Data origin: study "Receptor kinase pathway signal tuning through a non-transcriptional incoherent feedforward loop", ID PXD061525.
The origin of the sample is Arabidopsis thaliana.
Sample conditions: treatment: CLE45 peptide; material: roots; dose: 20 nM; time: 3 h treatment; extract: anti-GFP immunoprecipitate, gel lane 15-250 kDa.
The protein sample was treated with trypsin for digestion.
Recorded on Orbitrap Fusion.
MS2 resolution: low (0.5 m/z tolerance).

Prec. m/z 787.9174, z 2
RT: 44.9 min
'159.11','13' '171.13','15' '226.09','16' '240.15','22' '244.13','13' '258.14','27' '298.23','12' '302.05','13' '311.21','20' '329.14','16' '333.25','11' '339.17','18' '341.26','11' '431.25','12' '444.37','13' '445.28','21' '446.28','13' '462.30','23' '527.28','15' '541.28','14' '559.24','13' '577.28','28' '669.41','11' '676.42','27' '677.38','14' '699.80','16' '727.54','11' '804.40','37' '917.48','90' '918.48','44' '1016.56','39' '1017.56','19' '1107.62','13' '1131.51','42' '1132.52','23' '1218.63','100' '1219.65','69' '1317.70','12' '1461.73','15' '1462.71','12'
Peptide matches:
  IGSVSDVLQVDESVK - 99%
PTMs: none; Elemental formula: C67H115N17O26; Theoretical neutral mass: 1573.8199 Da; Matched intensity: 80%; Cleavages seen: 12 of 14; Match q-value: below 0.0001; Measured neutral mass: 1573.820 Da; Order taken from the database: S13-K15
Ions assigned:
* 171.13 = b2
* 240.15 = b3-H2O
* 258.14 = b3
* 329.14 = a4
* 333.25 = y3
* 339.17 = b4-H2O
* 444.37 = b5
* 445.28 = y4-NH3
* 462.30 = y4
* 541.28 = b6-H2O
* 559.24 = b6
* 577.28 = y5
* 676.42 = y6
* 677.38 = y6 isotope
* 804.40 = y7
* 917.48 = y8
* 918.48 = y8 isotope
* 1016.56 = y9
* 1017.56 = y9 isotope
* 1131.51 = y10
* 1132.52 = y10 isotope
* 1218.63 = y11
* 1219.65 = y11 isotope
* 1317.70 = y12
* 1461.73 = y14
* 1462.71 = y14 isotope